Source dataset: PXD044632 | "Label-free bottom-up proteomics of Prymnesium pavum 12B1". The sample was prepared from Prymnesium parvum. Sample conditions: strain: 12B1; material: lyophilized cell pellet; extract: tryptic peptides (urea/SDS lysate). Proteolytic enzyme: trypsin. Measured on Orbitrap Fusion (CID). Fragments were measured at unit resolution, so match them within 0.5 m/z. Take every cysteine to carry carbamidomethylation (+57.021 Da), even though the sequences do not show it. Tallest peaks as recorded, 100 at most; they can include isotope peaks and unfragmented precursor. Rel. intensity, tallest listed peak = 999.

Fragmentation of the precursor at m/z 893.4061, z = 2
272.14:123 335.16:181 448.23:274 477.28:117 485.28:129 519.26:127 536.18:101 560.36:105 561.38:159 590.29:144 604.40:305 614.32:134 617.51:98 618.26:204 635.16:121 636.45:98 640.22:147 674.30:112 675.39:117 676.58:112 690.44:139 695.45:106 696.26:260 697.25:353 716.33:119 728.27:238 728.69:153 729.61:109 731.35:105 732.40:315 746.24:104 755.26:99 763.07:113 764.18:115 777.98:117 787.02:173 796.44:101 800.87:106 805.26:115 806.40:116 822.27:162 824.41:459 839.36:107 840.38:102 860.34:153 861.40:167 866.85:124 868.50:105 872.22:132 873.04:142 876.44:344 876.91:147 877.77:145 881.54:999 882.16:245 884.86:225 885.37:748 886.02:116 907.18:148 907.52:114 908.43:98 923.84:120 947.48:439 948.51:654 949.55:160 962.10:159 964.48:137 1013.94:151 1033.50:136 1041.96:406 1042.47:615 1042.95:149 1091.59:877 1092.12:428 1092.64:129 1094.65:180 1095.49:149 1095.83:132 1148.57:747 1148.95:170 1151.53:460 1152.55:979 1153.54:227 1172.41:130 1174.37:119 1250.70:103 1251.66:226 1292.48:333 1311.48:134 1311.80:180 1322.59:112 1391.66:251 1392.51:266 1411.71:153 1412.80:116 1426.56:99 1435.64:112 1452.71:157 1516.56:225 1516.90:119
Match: GGFNCVGFSQGNLICR (confidence 0.99)
Mods: only the fixed ones
Formula: C75H116N24O23S2
Monoisotopic mass: 1784.8087 Da
Mass error: -6.2 ppm
Share of listed intensity explained: 20%
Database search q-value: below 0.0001
Source protein: Palmitoyl-protein thioesterase 1 (AB1Y20_009883, A0AB34K2U7)
Protein positions: 90-105
Observed mass: 1784.798 Da
Ion assignments:
y2	335.16
y3	448.23
b5-NH3	519.26
b5	536.18
y4	561.38
b6-NH3	618.26
b6	635.16
b7-H2O	674.30
y5	675.39
y6	732.40
y13^2+	763.07
b8-NH3	822.27
b8	839.36
y7	860.34
parent-NH3^2+	885.37
y8	947.48
y9	1094.65
y9 isotope	1095.49
y10	1151.53
y11	1250.70